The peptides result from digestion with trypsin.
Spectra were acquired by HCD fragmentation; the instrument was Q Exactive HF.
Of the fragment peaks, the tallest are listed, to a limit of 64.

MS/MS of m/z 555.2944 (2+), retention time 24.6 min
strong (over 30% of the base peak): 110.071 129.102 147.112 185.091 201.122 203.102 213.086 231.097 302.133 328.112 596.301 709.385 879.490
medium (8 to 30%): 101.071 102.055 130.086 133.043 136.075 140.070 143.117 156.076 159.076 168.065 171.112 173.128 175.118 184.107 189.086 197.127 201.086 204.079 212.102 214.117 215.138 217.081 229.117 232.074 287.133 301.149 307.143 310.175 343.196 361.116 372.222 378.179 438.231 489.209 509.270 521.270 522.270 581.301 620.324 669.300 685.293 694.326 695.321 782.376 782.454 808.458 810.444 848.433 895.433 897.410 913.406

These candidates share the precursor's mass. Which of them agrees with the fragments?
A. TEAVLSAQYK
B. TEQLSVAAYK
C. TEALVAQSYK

TEAVLSAQYK, candidate A. Matches (b and y ions) = 10 for A, 4 for B and 7 for C.

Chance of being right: 99%
What each peak is: 147.112 y1, 310.175 y2, 438.231 y3, 509.270 y4, 596.301 y5, 709.385 y6, 808.458 y7, 879.490 y8, 231.097 b2, 302.133 b3, 129.102 y1-H2O, 130.086 y1-NH3, 213.086 b2-H2O, 203.102 a2, 287.133 internal SAQ, 101.071 Q immonium, 102.055 E immonium, 136.075 Y immonium